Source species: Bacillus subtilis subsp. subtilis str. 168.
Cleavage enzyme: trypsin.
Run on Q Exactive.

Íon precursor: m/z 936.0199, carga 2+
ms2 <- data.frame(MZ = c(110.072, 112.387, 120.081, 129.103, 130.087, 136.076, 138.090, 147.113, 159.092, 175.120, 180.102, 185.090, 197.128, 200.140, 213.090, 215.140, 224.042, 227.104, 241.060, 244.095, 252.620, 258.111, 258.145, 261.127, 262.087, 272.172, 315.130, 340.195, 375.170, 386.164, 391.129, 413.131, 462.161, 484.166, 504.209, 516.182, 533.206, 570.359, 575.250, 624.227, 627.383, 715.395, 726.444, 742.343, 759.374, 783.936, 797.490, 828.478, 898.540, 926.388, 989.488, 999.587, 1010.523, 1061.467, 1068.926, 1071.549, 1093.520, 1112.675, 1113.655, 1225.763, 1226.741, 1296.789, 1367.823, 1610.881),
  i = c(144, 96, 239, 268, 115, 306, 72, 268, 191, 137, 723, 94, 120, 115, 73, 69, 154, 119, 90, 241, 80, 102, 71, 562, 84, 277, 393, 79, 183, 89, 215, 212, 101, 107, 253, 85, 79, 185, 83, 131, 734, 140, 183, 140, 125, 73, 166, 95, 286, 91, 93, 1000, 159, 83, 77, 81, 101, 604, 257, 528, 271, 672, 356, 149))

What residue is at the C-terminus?
It is lysine (K).

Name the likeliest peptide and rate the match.
LM[+15.9949]NEAALITTAVGPNVLK
Reliability: firm, 99%

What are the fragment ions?
- 147.113: y1+
- 570.359: y5+
- 627.383: y6+
- 726.444: y7+
- 797.490: y8+
- 898.540: y9+
- 999.587: y10+
- 1112.675: y11+
- 1225.763: y12+
- 1296.789: y13+
- 1367.823: y14+
- 261.127: b2+
- 375.170: b3+
- 504.209: b4+
- 575.250: b5+
- 759.374: b7+
- 129.103: y1-H2O+
- 130.087: y1-NH3+
- 197.128: b2-CH4SO+
- 742.343: b7-NH3+
- 215.140: int. IT
- 244.095: int. NE
- 262.087: int. M[+15.9949]N
- 315.130: int. NEA
- 391.129: int. M[+15.9949]NE

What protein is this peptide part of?
Mannitol-1-phosphate 5-dehydrogenase (mtlD, P42957), residues 78 to 95.